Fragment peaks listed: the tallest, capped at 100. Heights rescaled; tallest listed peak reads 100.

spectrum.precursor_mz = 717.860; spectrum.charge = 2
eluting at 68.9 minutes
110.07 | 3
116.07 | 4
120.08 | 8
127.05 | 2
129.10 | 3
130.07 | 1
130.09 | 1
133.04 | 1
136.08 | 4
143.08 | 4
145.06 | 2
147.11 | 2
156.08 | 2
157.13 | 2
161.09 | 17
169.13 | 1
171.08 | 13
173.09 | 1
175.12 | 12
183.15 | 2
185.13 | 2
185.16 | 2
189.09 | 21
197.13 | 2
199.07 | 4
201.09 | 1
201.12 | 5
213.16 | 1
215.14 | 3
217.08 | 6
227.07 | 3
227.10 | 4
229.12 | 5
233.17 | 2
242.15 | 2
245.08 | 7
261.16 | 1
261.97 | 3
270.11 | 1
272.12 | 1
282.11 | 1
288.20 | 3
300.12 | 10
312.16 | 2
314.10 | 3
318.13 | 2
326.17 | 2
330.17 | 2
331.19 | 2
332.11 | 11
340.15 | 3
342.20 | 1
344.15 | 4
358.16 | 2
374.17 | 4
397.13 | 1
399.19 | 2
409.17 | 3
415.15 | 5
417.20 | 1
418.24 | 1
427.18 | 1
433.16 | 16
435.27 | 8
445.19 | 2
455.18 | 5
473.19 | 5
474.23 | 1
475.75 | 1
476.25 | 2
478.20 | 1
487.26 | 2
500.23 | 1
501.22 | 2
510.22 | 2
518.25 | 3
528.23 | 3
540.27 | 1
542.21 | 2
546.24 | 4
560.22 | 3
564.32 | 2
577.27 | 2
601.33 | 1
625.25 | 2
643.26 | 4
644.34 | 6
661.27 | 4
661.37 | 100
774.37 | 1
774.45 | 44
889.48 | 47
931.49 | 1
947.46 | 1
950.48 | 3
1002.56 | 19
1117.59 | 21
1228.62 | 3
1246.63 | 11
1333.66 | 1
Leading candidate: TSEDLDIPEFLR (0.99)
Mods: none
Theoretical neutral mass: 1433.7038 Da
Cleavages seen: 11 of 11
Observed mass: 1433.705 Da
Order not shown by the fragments: none
Marked peaks: 661.37 -> y5, 889.48 -> y7, 774.45 -> y6, 1117.59 -> y9, 189.09 -> b2, 1002.56 -> y8, 161.09 -> a2, 433.16 -> b4, 171.08 -> b2-H2O, 175.12 -> y1, 332.11 -> int SED, 1246.63 -> y10, 300.12 -> b3-H2O, 435.27 -> y3, 120.08 -> imm(F), 245.08 -> int ED, 217.08 -> int SE, 644.34 -> y5-NH3, 229.12 -> int DL, 415.15 -> b4-H2O, 473.19 -> int EDLD, 201.12 -> int DL-CO, 661.27 -> b6, 374.17 -> int PEF, 344.15 -> int DLD, 643.26 -> b6-H2O, 546.24 -> b5, 199.07 -> int SE-H2O, 227.10 -> int PE, 1228.62 -> y10-H2O, 518.25 -> a5, 288.20 -> y2, 340.15 -> int EDL-H2O, 314.10 -> int SED-H2O, 528.23 -> b5-H2O, 227.07 -> int ED-H2O, 564.32 -> y4, 318.13 -> b3, 487.26 -> int IPEF, 326.17 -> int DIP, 445.19 -> int SEDL, 233.17 -> int FL-CO, 358.16 -> int EDL, 418.24 -> y3-NH3, 1333.66 -> y11, 342.20 -> int LDI, 261.16 -> int FL

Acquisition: Proteins were digested with trypsin. Fragmentation was carried out by HCD, with Orbitrap Exploris 480 as the instrument.